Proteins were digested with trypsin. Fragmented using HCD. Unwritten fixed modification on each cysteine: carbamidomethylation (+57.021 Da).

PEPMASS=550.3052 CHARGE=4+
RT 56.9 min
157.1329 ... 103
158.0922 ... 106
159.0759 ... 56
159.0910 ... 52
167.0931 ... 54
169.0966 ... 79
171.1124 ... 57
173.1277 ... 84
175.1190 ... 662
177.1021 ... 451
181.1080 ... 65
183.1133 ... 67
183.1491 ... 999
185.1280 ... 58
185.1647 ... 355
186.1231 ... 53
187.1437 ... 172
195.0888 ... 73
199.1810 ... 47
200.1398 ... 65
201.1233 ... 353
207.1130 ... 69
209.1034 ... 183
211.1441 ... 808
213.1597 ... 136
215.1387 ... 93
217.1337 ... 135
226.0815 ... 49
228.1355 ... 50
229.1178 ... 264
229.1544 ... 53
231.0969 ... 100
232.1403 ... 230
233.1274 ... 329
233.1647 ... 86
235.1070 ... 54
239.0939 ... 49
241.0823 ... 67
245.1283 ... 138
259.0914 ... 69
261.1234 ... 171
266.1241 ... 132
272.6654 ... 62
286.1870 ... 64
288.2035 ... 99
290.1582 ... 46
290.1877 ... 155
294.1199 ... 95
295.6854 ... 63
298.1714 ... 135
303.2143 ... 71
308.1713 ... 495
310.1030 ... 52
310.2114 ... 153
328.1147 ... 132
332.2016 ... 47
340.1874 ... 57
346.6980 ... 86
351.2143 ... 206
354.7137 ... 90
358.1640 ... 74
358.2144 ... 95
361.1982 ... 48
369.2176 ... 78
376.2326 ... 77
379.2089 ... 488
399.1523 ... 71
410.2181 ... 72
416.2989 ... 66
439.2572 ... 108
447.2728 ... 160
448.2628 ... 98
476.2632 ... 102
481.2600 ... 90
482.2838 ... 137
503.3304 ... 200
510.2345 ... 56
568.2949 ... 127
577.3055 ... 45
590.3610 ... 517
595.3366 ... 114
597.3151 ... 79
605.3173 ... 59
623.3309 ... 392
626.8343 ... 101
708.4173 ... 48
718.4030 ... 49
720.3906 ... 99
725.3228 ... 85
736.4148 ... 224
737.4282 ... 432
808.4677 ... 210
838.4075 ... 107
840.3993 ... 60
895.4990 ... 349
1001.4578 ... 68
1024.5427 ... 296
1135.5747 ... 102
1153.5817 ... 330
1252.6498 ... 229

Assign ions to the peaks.
| m/z | ion |
|---|---|
| 175.1190 | y1+ |
| 303.2143 | y2+ |
| 416.2989 | y3+ |
| 503.3304 | y4+ |
| 590.3610 | y5+ |
| 295.6854 | y5++ |
| 737.4282 | y6+ |
| 369.2176 | y6++ |
| 808.4677 | y7+ |
| 895.4990 | y8+ |
| 1024.5427 | y9+ |
| 1153.5817 | y10+ |
| 1252.6498 | y11+ |
| 626.8343 | y11++ |
| 171.1124 | b2+ |
| 308.1713 | b3+ |
| 379.2089 | b4+ |
| 476.2632 | b5+ |
| 623.3309 | b6+ |
| 736.4148 | b7+ |
| 158.0922 | y1-NH3+ |
| 286.1870 | y2-NH3+ |
| 200.1398 | y3-NH3++ |
| 1135.5747 | y10-H2O+ |
| 568.2949 | y10-H2O++ |
| 290.1582 | b3-H2O+ |
| 361.1982 | b4-H2O+ |
| 605.3173 | b6-H2O+ |
| 718.4030 | b7-H2O+ |
| 351.2143 | a4+ |
| 595.3366 | a6+ |
| 708.4173 | a7+ |
| 266.1241 | int GHA |
| 310.2114 | int PLV |
| 358.1640 | int VEE |
| 358.2144 | int PFI |
| 439.2572 | int PLVE |

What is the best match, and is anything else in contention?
{"LGHAPFIPLVEESAFSSLKR": "confident"}

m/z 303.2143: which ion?
That's y2+ at m/z 303.2143, in other words the last 2 residues (KR), charge 1+.

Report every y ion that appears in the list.
y1, y2, y3, y4, y5, y6, y7, y8, y9, y10 and y11.

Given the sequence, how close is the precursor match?
Referenced to the computed m/z of 550.3047, the error is +1.0 ppm.

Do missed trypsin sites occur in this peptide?
Cleavage did not occur after K19; the total is 1.